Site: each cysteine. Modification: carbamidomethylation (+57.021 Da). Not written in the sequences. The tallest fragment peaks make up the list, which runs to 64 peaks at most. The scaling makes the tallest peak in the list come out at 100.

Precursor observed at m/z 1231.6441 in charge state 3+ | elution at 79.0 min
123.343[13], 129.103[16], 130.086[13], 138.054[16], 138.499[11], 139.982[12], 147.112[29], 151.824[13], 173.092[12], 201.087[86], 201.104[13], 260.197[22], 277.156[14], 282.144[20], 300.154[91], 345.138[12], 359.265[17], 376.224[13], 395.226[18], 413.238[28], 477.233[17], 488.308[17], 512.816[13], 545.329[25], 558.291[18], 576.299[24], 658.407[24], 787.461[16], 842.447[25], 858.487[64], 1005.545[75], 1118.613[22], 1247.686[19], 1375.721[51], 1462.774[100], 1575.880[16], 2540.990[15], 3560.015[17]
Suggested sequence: EAVLYVDSQEAALKESGDVLLSGAEIFAELGEVIK
Estimated probability: 0.99
Modified residues: none
Chemical formula: C165H266N38O57
Mass error: +0.6 ppm
Explained intensity: 82%
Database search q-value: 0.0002
Species: Homo sapiens
Precursor neutral mass: 3691.910 Da
Residues whose order the peaks leave open: E1-A2, V6-L20, G23-A24, E25-I26
Fragment matches:
123.343[13] <none>, 129.103[16] <y1-H2O+>, 130.086[13] <y1-NH3+>, 138.054[16] <none>, 138.499[11] <none>, 139.982[12] <none>, 147.112[29] <y1+>, 151.824[13] <none>, 173.092[12] <a2+>, 201.087[86] <b2+>, 201.104[13] <none>, 260.197[22] <y2+>, 277.156[14] <internal-LY>, 282.144[20] <b3-H2O+>, 300.154[91] <b3+>, 345.138[12] <internal-SQE>, 359.265[17] <y3+>, 376.224[13] <internal-VLY>, 395.226[18] <b4-H2O+>, 413.238[28] <b4+>, 477.233[17] <none>, 488.308[17] <y4+>, 512.816[13] <none>, 545.329[25] <y5+>, 558.291[18] <b5-H2O+>, 576.299[24] <b5+>, 658.407[24] <y6+>, 787.461[16] <y7+>, 842.447[25] <none>, 858.487[64] <y8+>, 1005.545[75] <y9+>, 1118.613[22] <none>, 1247.686[19] <y11+>, 1375.721[51] <y13+>, 1462.774[100] <y14+>, 1575.880[16] <y15+>, 2540.990[15] <none>, 3560.015[17] <none>

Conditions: Source species: Homo sapiens. Experimental condition: run type: fraction series; material: kidney cortex biopsy, pooled; fraction: gel slice 15. The digestion used trypsin. Run on Q Exactive HF.